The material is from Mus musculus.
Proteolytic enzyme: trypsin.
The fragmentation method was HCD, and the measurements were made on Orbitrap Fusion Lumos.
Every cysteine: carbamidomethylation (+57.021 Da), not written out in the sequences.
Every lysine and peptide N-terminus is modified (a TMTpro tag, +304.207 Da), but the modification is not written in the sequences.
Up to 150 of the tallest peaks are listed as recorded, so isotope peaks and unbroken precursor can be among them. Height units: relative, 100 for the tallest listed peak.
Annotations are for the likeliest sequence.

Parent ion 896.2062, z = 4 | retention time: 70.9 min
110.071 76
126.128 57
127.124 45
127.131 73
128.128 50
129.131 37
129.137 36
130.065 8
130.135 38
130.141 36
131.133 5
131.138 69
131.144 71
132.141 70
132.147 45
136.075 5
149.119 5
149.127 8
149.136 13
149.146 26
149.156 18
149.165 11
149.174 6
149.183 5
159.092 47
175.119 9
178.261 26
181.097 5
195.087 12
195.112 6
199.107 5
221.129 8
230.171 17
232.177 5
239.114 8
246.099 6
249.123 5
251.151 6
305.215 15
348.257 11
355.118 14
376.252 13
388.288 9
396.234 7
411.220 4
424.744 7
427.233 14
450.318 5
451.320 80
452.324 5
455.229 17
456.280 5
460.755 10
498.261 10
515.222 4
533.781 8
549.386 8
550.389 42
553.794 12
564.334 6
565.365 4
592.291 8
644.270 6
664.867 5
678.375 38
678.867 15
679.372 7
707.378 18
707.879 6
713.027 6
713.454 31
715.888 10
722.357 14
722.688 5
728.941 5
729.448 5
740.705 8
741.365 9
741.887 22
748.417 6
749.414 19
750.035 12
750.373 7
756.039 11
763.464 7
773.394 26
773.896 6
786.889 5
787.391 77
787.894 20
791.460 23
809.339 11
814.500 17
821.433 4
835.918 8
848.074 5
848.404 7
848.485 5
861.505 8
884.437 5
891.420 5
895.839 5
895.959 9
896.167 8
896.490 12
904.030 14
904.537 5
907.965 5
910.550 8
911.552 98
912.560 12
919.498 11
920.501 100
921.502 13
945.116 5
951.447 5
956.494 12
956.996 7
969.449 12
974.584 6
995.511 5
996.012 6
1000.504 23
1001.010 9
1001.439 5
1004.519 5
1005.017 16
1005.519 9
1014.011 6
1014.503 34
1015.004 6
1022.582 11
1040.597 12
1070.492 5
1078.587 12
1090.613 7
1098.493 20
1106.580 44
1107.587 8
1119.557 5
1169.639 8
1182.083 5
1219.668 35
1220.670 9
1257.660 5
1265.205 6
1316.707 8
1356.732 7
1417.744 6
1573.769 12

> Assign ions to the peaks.
immonium H = 110.071, reporter ion = 126.128, reporter ion = 127.124, reporter ion = 127.131, reporter ion = 128.128, reporter ion = 129.131, reporter ion = 129.137, reporter ion = 130.135, reporter ion = 130.141, reporter ion = 131.133, reporter ion = 131.138, reporter ion = 131.144, reporter ion = 132.141, reporter ion = 132.147, immonium Y = 136.075, immonium W = 159.092, internal PT-H2O = 181.097, internal HG = 195.087, internal PP = 195.112, internal PT = 199.107, internal TF-CO = 221.129, internal HT = 239.114, internal TF = 249.123, internal LH = 251.151, intact tag = 305.215, a1 = 348.257, internal HGC = 355.118, b1 = 376.252, y1 = 451.320, y1 isotope = 452.324, internal PPPY = 455.229, y5²⁺ = 456.280, internal HTFE = 515.222, y2 = 550.389, b3 = 564.334, internal PPPYH = 592.291, b4 = 678.375, b9²⁺ = 678.867, b9²⁺ isotope = 679.372, b10²⁺ = 707.378, b10²⁺ isotope = 707.879, y3 = 713.454, b16³⁺ = 722.357, b16³⁺ isotope = 722.688, b17³⁺ = 756.039, a5 = 763.464, b11²⁺ = 787.391, b11²⁺ isotope = 787.894, b5 = 791.460, y4 = 814.500, b12²⁺ = 835.918, b19³⁺ = 848.074, b19³⁺ isotope = 848.404, b13²⁺ = 884.437, y12²⁺ = 907.965, y5 = 911.552, y5 isotope = 912.560, b6 = 920.501, b6 isotope = 921.502, y13²⁺ = 956.494, y13²⁺ isotope = 956.996, y14²⁺ = 1005.017, y14²⁺ isotope = 1005.519, b15²⁺ = 1014.503, b15²⁺ isotope = 1015.004, y6-H2O = 1022.582, y6 = 1040.597, a7 = 1078.587, b7 = 1106.580, b7 isotope = 1107.587, y7 = 1169.639, y17²⁺ = 1182.083, b8 = 1219.668, b8 isotope = 1220.670, y8 = 1316.707, b9 = 1356.732, y9 = 1417.744, b11 = 1573.769

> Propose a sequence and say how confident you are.
ASTNLEWLHGCPPPYHTFEEPTYVK
Probability: 0.99

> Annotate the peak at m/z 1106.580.
m/z: 1106.580 | Ion: b7 | Description: the first 7 residues (ASTNLEW), charge 1+